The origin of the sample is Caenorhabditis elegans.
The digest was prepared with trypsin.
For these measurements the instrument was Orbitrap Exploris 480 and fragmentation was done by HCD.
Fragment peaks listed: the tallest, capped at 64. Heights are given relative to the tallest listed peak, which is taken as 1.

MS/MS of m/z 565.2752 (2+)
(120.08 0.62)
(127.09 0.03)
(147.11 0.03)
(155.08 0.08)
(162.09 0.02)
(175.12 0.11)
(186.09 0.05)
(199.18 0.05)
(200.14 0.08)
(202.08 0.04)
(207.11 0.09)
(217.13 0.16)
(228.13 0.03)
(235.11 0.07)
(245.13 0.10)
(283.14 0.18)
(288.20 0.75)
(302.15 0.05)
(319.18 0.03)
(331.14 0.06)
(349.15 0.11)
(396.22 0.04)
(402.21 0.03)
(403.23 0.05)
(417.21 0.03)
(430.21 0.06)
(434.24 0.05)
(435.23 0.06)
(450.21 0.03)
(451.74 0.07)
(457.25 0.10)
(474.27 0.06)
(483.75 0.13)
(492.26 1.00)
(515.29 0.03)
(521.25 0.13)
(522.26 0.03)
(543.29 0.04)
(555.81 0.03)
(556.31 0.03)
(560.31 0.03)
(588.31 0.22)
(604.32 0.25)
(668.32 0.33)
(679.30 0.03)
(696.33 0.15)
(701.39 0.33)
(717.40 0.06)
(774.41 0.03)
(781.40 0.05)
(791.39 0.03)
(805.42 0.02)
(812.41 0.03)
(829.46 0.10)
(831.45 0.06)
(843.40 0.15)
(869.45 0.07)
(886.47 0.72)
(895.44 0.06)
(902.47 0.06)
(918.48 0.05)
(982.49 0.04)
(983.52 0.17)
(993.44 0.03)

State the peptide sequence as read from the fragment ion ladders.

The precursor ion (m/z 565.2752, charge 2+) has a neutral mass of 1128.536 Da.

y series, read from the C-terminus, beginning at water plus a proton (19.018):
y1 175.12: +156.10 = R
y3 450.21: +275.09 = a gap that could be M(+15.99) + Q
y4 521.25: +71.04 = A
y5 668.32: +147.07 = F
y6 781.40: +113.08 = L/I
y7 895.44: +114.04 = N
y8 982.49: +87.05 = S
Intact peptide (MH+) less the final y ion: 147.05 = F

The b series is read from the N-terminus and starts from a proton (1.007):
b2 235.11: +234.10 = a gap that could be A + Y, or F + S, or H + P
b3 349.15: +114.04 = N

These singly charged ions give only part of the sequence: FSNLFA<275.09>R. L = Leu or Ile.

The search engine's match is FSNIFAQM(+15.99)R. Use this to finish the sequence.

Gap 275.09 -> QM(+15.99) (275.094)
Its calculated mass is 1128.539 Da, and the precursor gives 1128.536.

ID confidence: secure, 99%
Explained peaks:
120.08 Imm-F
175.12 y1
207.11 a2
235.11 b2
331.14 b3-18
349.15 b3
450.21 y3
457.25 y4-64
521.25 y4
604.32 y5-64
668.32 y5
717.40 y6-64
781.40 y6
831.45 y7-64
895.44 y7
918.48 y8-64
982.49 y8